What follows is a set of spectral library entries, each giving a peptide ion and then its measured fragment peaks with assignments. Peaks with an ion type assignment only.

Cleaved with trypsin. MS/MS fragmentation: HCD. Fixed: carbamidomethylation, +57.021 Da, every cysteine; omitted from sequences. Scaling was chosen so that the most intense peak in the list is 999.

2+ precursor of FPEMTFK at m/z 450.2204
x 147.112 h 514 ion y1;
x 199.107 h 103 ion internal PE-CO;
x 217.134 h 123 ion a2;
x 227.103 h 152 ion internal PE;
x 294.180 h 418 ion y2;
x 376.686 h 999 ion y6++;
x 655.311 h 535 ion y5;
x 752.360 h 901 ion y6
Confidence in the match: 99%

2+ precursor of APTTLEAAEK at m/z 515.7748
x 141.102 h 427 ion a2;
x 147.112 h 167 ion y1;
x 169.097 h 352 ion b2;
x 171.113 h 217 ion internal PT-CO;
x 181.097 h 79 ion internal PT-H2O;
x 185.092 h 37 ion internal TT-H2O;
x 199.107 h 145 ion internal PT;
x 201.086 h 52 ion internal EA;
x 203.102 h 80 ion internal TT;
x 252.133 h 27 ion b3-H2O;
x 258.144 h 137 ion y2-H2O;
x 270.144 h 37 ion b3;
x 276.155 h 86 ion y2;
x 314.170 h 43 ion internal LEA;
x 347.192 h 211 ion y3;
x 353.182 h 37 ion b4-H2O;
x 418.230 h 332 ion y4;
x 422.723 h 41 ion y8-H2O++;
x 445.229 h 31 ion internal TTLE;
x 471.251 h 80 ion y9-H2O++;
x 480.254 h 503 ion y9++;
x 529.262 h 39 ion y5-H2O;
x 547.271 h 391 ion y5;
x 613.316 h 35 ion b6;
x 660.356 h 465 ion y6;
x 743.397 h 24 ion y7-H2O;
x 761.402 h 769 ion y7;
x 844.446 h 45 ion y8-H2O;
x 862.449 h 999 ion y8;
x 959.501 h 105 ion y9
Confidence in the match: 99%

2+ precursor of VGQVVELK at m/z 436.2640
x 147.112 h 447 ion y1;
x 157.096 h 214 ion b2;
x 257.161 h 83 ion a3;
x 260.196 h 524 ion y2;
x 285.156 h 360 ion b3;
x 328.185 h 97 ion internal VVE;
x 349.214 h 84 ion y6-H2O++;
x 371.229 h 179 ion y3-H2O;
x 389.240 h 274 ion y3;
x 488.304 h 427 ion y4;
x 587.377 h 460 ion y5;
x 715.431 h 90 ion y6;
x 772.452 h 999 ion y7
Confidence in the match: 99%

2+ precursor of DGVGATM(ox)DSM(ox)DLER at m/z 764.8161
x 173.056 h 205 ion b2;
x 175.118 h 557 ion y1;
x 214.118 h 99 ion internal GVG;
x 230.113 h 151 ion internal GAT;
x 244.128 h 288 ion a3;
x 272.124 h 482 ion b3;
x 304.161 h 267 ion y2;
x 329.146 h 176 ion b4;
x 417.245 h 559 ion y3;
x 483.218 h 209 ion b6-H2O;
x 565.231 h 174 ion y9++;
x 702.341 h 265 ion y6-CH4SO;
x 817.368 h 518 ion y7-CH4SO;
x 881.366 h 999 ion y7;
x 1065.453 h 927 ion y9-CH4SO;
x 1193.514 h 943 ion y11-CH4SO;
x 1257.515 h 542 ion y11
Confidence in the match: 99%